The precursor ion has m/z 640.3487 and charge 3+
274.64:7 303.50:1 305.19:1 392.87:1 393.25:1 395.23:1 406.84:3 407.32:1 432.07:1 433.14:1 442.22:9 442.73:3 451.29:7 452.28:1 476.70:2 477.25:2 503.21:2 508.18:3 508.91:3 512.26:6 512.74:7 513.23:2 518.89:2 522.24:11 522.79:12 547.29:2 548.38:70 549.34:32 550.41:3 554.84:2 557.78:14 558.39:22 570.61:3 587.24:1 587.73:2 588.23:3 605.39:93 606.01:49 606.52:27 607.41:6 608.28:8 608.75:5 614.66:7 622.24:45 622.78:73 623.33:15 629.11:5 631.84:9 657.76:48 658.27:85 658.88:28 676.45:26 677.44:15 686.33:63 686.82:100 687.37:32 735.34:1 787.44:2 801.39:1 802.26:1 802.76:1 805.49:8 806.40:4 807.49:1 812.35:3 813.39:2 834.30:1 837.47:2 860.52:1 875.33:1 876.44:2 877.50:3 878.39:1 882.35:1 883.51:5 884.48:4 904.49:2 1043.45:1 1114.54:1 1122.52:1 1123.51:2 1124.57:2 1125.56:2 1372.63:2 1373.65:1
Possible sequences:
- [TMTpro]-HQIEAC[Carbamidomethyl]AEAGPK[TMTpro], very strong
Mods: a TMTpro tag on the N-terminus, carbamidomethylation on C6 and a TMTpro tag on K12; Formula: C70[13C]14H137N19[15N]4O25S; Calculated mass: 1918.0228 Da; Intensity explained: 55%; Backbone bonds with an ion: 8 of 11; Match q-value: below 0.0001; Organism: Streptomyces formicae; Residues the ladder does not order: H1-E4
Assigned peaks: b10(2+) = 686.82, y3 = 605.39, b9(2+) = 658.27, b8(2+) = 622.78, y2 = 548.38, y2 M+1 = 549.34, y4 = 676.45, y4 M+1 = 677.44, b7(2+) = 557.78, b6(2+) = 522.24, b1 or b5(2+) = 442.22, y5 = 805.49, y2(2+) = 274.64, y1 = 451.29, b5 = 883.51, y5 M+1 = 806.40, b4 = 812.35, b4(2+) = 406.84, y7(2+) = 518.89, y6 = 876.44, b7 = 1114.54, y1 M+1 = 452.28

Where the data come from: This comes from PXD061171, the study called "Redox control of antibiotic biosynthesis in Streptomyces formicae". Origin (species): Streptomyces formicae. Digestion protease: trypsin. Instrument = Orbitrap Eclipse; fragmentation = CID. Fragment masses are of low resolution, good to about 0.5 m/z.